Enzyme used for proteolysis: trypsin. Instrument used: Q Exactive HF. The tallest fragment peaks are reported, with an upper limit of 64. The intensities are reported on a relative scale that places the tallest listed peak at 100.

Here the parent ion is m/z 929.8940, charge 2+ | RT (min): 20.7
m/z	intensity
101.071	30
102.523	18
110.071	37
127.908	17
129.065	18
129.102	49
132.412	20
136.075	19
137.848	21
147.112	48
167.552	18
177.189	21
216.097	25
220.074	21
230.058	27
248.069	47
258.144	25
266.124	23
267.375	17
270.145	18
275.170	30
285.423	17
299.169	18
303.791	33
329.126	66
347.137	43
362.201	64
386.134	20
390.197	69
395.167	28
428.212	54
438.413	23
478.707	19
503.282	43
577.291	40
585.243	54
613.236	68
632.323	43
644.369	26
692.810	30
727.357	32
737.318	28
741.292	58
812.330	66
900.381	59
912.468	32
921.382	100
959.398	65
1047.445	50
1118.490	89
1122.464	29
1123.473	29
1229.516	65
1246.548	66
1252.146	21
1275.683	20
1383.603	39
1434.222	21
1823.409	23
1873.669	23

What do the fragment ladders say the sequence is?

The precursor has m/z 929.8940 and charge 2+, which gives a neutral mass of 1857.773 Da.

y series from the C-terminal end, starting value H2O + H+ (19.018):
y1 147.112: +128.094 = K
y2 275.170: +128.058 = Q
y3 362.201: +87.031 = S
y5 577.291: +215.090 = a mass that would fit N + T, or Q + S
y6 737.318: +160.027 = C(+57.02)
y7 900.381: +163.063 = Y
y8 1047.445: +147.064 = F
y9 1118.490: +71.045 = A
y10 1246.548: +128.058 = Q
y11 1383.603: +137.055 = H
Gap between the last y ion and the whole peptide (MH+): 475.18 = an unresolved gap

b ladder, read from the N-terminal end, beginning with a proton (1.007):
b2 248.069: +247.062 = a mass that would fit C(+57.02) + S
b3 347.137: +99.068 = V
b5 613.236: +266.099 = a mass that would fit E + H
b6 741.292: +128.056 = Q
b7 812.330: +71.038 = A
b8 959.398: +147.068 = F
b9 1122.464: +163.066 = Y

Across the two ladders, b 347.137 to the complement of y 1383.603: 129.05 = E

Putting the steps together: [247.062 Da]VEHQAFYC[+57.0215][215.090 Da]SQK. This is not a full sequence.

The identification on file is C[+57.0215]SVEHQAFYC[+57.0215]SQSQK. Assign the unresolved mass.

C[+57.0215]S accounts for the 247.062 gap (calc. 247.063).
SQ accounts for the 215.090 gap (calc. 215.091).
The peptide's calculated mass is 1857.777 Da.

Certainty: 99%
Annotation: 101.07 -> Q immonium; 110.07 -> H immonium; 129.10 -> y1-18; 136.08 -> Y immonium; 147.11 -> y1; 216.10 -> int(SQ); 220.07 -> a2; 230.06 -> b2-18; 248.07 -> b2; 258.14 -> y2-17; 266.12 -> int(HQ); 275.17 -> y2; 329.13 -> b3-18; 347.14 -> b3; 362.20 -> y3; 395.17 -> int(EHQ); 577.29 -> y5; 585.24 -> a5; 613.24 -> b5; 737.32 -> y6; 741.29 -> b6; 812.33 -> b7; 900.38 -> y7; 921.38 -> prec-17^2+; 959.40 -> b8; 1047.45 -> y8; 1118.49 -> y9; 1122.46 -> b9; 1123.47 -> b9 isotope; 1229.52 -> y10-17; 1246.55 -> y10; 1383.60 -> y11